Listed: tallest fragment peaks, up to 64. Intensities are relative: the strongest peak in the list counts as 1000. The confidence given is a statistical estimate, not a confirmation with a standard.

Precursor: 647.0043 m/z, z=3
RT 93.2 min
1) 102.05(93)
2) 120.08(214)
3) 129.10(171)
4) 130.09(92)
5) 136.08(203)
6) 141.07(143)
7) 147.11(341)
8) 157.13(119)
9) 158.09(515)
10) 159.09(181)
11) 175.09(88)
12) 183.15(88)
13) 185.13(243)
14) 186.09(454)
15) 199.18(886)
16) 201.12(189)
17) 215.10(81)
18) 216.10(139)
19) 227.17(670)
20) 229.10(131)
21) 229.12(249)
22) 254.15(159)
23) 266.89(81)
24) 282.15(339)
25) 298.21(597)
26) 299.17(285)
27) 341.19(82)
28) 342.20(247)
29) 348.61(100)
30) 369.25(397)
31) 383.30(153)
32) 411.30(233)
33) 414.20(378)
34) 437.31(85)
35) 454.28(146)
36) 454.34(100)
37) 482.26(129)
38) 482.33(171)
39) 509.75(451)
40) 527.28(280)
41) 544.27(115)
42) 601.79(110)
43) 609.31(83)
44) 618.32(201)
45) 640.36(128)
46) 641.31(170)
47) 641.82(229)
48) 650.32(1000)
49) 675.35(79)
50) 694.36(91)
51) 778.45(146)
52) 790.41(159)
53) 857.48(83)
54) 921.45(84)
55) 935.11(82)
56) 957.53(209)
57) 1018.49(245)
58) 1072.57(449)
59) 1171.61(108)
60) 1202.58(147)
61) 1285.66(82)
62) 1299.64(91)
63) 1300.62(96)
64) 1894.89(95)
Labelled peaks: y1-H2O at 129.10, y1-NH3 at 130.09, y1 at 147.11, int. AL-CO at 157.13, a2 at 158.09, Imm-W at 159.09, int. AL at 185.13, b2 at 186.09, int. LL-CO at 199.18, int. LD-CO at 201.12, int. LL at 227.17, int. LD at 229.12, b3-NH3 at 282.15, b3 at 299.17, int. LDL at 342.20, b4 at 414.20, y8++ at 509.75, b5 at 527.28, y9-H2O++ at 544.27, y10++ at 601.79, y11-CH4SO++ at 618.32, b6 at 640.36, y11-NH3++ at 641.82, y11++ at 650.32, y5 at 675.35, y7 at 921.45, y10 at 1202.58, y11 at 1299.64
Peptide call: NALDLLPPSPM(ox)VLDNWK [0.99]
Mods: oxidation on M11; Molecular formula: C88H139N21O26S; Mass error: -0.5 ppm; Matched intensity: 59%; Bonds covered: 10 of 16; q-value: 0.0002; Measured neutral mass: 1937.991 Da; Stretches of unproven order: N1-A2, P8-S9, M11-V12, L13-W16

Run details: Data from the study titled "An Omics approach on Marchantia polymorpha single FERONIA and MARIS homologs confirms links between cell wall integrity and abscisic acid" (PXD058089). In terms of species, the sample is from Marchantia polymorpha. For digestion, trypsin was used. For these measurements the instrument was Q Exactive Plus and fragmentation was done by HCD.